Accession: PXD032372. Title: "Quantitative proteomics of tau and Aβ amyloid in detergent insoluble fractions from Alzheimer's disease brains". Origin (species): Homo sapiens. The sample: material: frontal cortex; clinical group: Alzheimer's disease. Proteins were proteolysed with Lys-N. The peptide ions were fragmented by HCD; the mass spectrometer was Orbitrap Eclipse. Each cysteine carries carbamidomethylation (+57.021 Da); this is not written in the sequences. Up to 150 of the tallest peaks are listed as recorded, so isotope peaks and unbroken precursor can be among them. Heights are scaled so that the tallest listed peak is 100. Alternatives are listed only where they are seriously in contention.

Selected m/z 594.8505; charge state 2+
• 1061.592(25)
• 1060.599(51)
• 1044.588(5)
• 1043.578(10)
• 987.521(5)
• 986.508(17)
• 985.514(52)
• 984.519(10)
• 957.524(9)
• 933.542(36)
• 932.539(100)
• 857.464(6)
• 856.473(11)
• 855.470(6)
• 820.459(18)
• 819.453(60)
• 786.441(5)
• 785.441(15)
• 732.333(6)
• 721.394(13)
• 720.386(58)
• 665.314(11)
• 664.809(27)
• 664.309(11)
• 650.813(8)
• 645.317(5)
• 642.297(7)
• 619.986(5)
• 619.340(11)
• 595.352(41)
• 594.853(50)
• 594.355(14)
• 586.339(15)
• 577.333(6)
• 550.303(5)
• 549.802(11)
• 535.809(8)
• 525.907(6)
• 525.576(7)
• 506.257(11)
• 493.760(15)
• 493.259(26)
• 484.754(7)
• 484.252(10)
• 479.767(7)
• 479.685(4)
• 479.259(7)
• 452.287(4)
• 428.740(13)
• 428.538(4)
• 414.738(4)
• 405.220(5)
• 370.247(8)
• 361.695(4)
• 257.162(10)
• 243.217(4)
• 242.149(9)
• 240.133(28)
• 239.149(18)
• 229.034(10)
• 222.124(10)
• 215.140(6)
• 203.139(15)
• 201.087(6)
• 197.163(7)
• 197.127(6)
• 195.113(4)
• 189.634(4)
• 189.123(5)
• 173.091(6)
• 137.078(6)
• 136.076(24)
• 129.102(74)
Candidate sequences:
1) KQLVTITTRE, probability 99%
PTMs: none
Elemental formula: C51H93N15O17
Mass error: -0.8 ppm
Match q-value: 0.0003
Protein match: ARF GTPase-activating protein GIT1 (GIT1, Q9Y2X7)
Position in protein: 749-758
Species: Homo sapiens
Order taken from the database: T7-E10
Interpreted peaks: 506.257 = y4+; 619.340 = y5+; 720.386 = y6+; 819.453 = y7+; 932.539 = y8+; 1060.599 = y9+; 257.162 = b2+; 370.247 = b3+; 1043.578 = y9-NH3+; 239.149 = b2-H2O+; 240.133 = b2-NH3+; 452.287 = b4-NH3+; 586.339 = precursor-NH3++; 594.853 = precursor++; 197.127 = int TI-H2O; 215.140 = int TI; 242.149 = int QL; 595.352 = precursor++ isotope; 721.394 = y6+ isotope; 820.459 = y7+ isotope; 933.542 = y8+ isotope; 1044.588 = y9-NH3+ isotope